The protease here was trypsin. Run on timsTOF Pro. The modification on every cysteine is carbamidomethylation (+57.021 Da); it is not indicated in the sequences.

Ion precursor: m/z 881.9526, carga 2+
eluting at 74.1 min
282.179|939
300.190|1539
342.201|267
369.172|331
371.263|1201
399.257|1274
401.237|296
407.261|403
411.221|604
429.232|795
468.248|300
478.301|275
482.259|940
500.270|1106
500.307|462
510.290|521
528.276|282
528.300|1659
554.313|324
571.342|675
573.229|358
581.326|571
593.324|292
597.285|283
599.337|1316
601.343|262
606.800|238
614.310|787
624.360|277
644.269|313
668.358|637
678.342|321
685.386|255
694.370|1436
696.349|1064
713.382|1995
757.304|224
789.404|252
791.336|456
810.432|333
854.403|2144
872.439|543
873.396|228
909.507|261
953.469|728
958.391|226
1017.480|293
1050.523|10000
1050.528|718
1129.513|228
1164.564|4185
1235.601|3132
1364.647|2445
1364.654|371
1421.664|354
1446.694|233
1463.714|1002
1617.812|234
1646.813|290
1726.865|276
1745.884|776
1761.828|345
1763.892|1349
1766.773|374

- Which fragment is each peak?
  282.18	b3-H2O
300.19	b3
342.20	int(LVE)
371.26	a4
399.26	b4
407.26	y3
429.23	int(SLVE)
478.30	y4
500.31	a5
510.29	b5-H2O
528.30	b5
571.34	a6
573.23	int(PVCTD)
581.33	b6-H2O
593.32	y5
599.34	b6
644.27	int(PVCTDA)
685.39	a7
694.37	y6
696.35	b7-NH3
713.38	b7
810.43	b8
854.40	y7
909.51	b9
953.47	y8
1050.53	y9
1164.56	y10
1235.60	y11
1364.65	y12
1446.69	y13-NH3
1463.71	y13
1646.81	y15-NH3

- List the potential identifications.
  VSLVEANPVCTDAFLK - 99%

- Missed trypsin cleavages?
  None were missed.

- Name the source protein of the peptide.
  Complement C4B (Chido/Rodgers blood group) (c4b, A0A8D0CMF4, Sander lucioperca), residues 700 to 715.

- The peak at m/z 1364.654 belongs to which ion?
  The ion at m/z 1364.654 is y12, corresponding to the last 12 residues (EANPVCTDAFLK), charge 1+.